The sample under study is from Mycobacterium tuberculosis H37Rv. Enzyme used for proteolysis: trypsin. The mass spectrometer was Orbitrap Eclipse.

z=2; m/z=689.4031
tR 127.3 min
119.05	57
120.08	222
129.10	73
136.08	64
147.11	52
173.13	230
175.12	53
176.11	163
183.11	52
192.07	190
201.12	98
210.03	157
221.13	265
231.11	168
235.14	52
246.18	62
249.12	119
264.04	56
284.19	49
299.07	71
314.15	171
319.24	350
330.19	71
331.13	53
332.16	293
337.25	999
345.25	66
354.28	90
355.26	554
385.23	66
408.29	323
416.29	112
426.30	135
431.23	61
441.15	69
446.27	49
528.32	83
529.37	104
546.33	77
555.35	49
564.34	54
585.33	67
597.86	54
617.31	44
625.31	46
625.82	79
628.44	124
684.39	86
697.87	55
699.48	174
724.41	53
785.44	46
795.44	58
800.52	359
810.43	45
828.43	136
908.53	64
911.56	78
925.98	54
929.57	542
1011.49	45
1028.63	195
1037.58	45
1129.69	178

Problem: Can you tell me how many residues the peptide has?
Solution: The peptide is 13 residues long.

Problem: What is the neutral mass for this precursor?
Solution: From (m/z − 1.00728) × 2 we get 1376.792 Da.

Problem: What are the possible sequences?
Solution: {"FTTVETAVLAVVK": "99%"}

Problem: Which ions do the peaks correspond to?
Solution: F immonium (120.08) | y1-H2O+ (129.10) | y1+ (147.11) | a2+ (221.13) | b2-H2O+ (231.11) | y2+ (246.18) | b2+ (249.12) | b3-H2O+ (332.16) | y3+ (345.25) | y4+ (416.29) | b4-H2O+ (431.23) | y5+ (529.37) | y6+ (628.44) | y7+ (699.48) | y8+ (800.52) | y9-H2O+ (911.56) | y9+ (929.57) | y10+ (1028.63) | y11+ (1129.69)
Probably mixed in: SQDVELGGDKELAGHILER (3+, m/z 689.35): y1+ (175.12) | b3+ (331.13) | y6+ (724.41) | y7+ (795.44) | y8+ (908.53) | y9+ (1037.58)